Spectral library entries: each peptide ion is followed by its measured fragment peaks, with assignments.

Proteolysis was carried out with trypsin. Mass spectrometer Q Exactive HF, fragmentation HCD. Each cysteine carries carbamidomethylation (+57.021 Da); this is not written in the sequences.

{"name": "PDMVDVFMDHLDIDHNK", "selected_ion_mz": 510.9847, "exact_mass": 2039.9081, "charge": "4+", "MZ": [177.11, 177.13, 185.09, 203.12, 213.09, 251.12, 252.11, 253.09, 261.16, 267.12, 328.11, 344.13, 359.19, 366.18, 384.13, 398.21, 412.29, 415.20, 443.20, 457.23, 475.24, 493.24, 496.25, 513.24, 544.76, 558.22, 619.28, 619.78, 626.33, 692.82, 741.36, 854.44], "I": [0.271, 0.157, 0.194, 0.321, 1.000, 0.159, 0.168, 0.410, 0.311, 0.166, 0.151, 0.650, 0.140, 0.176, 0.163, 0.372, 0.167, 0.158, 0.304, 0.562, 0.186, 0.249, 0.206, 0.220, 0.159, 0.611, 0.310, 0.187, 0.231, 0.203, 0.174, 0.323], "ion": ["", "", "a2", "", "b2", "", "int(HN)", "int(DH)", "y2", "", "", "b3", "", "int(DHL)", "int(MDH)", "y3", "", "a4", "b4", "", "", "", "y8++", "y4", "y9-H2O++", "b5", "y10++", "", "y5", "y11++", "y6", "y7"]}
Conf.: confident, 99%